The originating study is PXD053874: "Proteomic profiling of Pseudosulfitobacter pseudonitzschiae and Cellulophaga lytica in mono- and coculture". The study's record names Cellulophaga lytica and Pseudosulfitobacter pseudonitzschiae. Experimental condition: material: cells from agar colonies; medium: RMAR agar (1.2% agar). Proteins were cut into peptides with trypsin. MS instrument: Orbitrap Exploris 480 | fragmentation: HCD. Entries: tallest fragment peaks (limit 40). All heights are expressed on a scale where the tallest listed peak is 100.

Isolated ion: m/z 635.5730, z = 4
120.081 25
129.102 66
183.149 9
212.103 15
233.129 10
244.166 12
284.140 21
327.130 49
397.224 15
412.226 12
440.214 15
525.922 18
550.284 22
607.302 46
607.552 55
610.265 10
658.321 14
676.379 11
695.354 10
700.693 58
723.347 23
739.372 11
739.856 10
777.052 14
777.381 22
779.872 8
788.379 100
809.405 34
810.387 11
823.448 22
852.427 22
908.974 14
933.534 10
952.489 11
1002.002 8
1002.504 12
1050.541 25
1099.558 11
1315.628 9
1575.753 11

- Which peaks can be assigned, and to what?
  244.166 y2 +PK; 676.379 y5 +ERF; 823.448 y6 +F; 412.226 y6^2; 952.489 y7 +E; 1099.558 y8 +F; 550.284 y8^2; 1315.628 y10 +TD; 658.321 y10^2; 739.856 y11^2 +Y; 1575.753 y12 +P; 788.379 y12^2; 525.922 y12^3; 852.427 y13^2 +K; 908.974 y14^2 +L; 1002.002 y15^2 +W; 1050.541 y16^2 +P; 700.693 y16^3; 777.052 y18^3 +ND; 809.405 y19^3 +P; 607.302 y19^4; 440.214 b4; 723.347 b6 +PW; 129.102 y1-18; 779.872 y12-17^2; 183.149 a2; 695.354 a6; 212.103 int PN; 284.140 int PW; 327.130 int PND; 397.224 int PWL; 610.265 int PNDPW; 120.081 imm(F); 607.552 y19^4 13C; 777.381 y18^3 13C; 1002.504 y15^2 13C

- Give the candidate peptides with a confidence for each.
  LPNDPWLKPYTDFEFERFPK - 0.99